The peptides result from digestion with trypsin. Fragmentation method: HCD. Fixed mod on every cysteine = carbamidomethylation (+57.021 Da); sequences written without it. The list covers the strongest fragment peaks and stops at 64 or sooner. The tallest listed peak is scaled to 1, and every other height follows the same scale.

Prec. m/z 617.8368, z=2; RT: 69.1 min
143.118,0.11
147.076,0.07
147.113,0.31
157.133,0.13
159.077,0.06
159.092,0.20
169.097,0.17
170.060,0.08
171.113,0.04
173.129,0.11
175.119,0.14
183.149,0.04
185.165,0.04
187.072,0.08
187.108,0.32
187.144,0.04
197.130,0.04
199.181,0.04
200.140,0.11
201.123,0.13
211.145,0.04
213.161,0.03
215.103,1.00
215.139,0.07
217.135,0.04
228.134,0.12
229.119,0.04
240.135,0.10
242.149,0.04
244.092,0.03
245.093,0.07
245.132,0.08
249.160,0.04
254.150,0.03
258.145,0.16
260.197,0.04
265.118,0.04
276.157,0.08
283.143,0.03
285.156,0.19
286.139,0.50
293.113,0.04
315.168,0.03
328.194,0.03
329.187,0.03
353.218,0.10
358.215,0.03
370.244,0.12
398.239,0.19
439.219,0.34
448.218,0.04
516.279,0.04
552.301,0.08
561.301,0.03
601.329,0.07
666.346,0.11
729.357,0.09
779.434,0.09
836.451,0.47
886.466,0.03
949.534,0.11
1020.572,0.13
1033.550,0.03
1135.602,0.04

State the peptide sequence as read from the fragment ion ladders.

Converting the precursor at m/z 617.8368 (2+) to neutral mass gives 1233.659 Da.

Take water plus a proton (19.018) as the start and read the y series from the C-terminus:
y1 147.113: +128.095 = K
y2 276.157: +129.044 = E
y3 439.219: +163.062 = Y
y4 552.301: +113.082 = L/I
y5 666.346: +114.045 = N
y6 779.434: +113.088 = L/I
y7 836.451: +57.017 = G
y8 949.534: +113.083 = L/I
y9 1020.572: +71.038 = A
y10 1135.602: +115.030 = D
Mass difference, last y ion to MH+: 99.06 = V

b ladder, starting at 1.007 for a proton, read from the N-terminus:
b2 215.103: +214.096 = perhaps D + V (order unknown)
b3 286.139: +71.036 = A

The peptide VDALGLNIYEK is the match, with a theoretical mass of 1233.661 Da. The masses do not tell L from I, so that choice is not read from the ladders.

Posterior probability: 0.99
Assignments: 147.113 [y1 +K]; 276.157 [y2 +E]; 439.219 [y3 +Y]; 552.301 [y4 +I]; 666.346 [y5 +N]; 779.434 [y6 +L]; 836.451 [y7 +G]; 949.534 [y8 +L]; 1020.572 [y9 +A]; 1135.602 [y10 +D]; 215.103 [b2 +VD]; 286.139 [b3 +A]; 187.108 [a2]; 258.145 [a3]; 143.118 [int(LG-CO)]; 159.077 [int(DA-CO)]; 171.113 [int(LG)]; 187.072 [int(DA)]; 200.140 [int(LN-CO)]; 228.134 [int(LN)]; 242.149 [int(ALG)]; 265.118 [int(YE-CO)]; 285.156 [int(GLN)]; 293.113 [int(YE)]; 398.239 [int(LGLN)]